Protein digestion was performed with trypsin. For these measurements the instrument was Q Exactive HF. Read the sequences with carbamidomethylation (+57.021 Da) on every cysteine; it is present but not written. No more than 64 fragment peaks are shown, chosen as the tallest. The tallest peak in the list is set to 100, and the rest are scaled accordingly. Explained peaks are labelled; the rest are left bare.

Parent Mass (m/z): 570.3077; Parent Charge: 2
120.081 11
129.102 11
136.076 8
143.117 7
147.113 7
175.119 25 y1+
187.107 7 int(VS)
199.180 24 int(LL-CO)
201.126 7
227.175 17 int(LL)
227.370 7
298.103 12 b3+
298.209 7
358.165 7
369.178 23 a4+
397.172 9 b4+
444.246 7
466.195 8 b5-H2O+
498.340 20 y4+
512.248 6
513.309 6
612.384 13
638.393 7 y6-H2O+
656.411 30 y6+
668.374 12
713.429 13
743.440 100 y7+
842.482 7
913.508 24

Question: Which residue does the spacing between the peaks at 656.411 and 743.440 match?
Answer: Observed 87.029, residue mass 87.032, matched to serine (S).

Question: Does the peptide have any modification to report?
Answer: Yep: cyclisation to pyroglutamate on the N-terminus.

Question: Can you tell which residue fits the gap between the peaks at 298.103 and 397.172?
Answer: The gap is 99.069, which matches valine (V), residue mass 99.068.

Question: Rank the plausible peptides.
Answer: {"(pyro)-QDAVSGTPLLR": "99%"}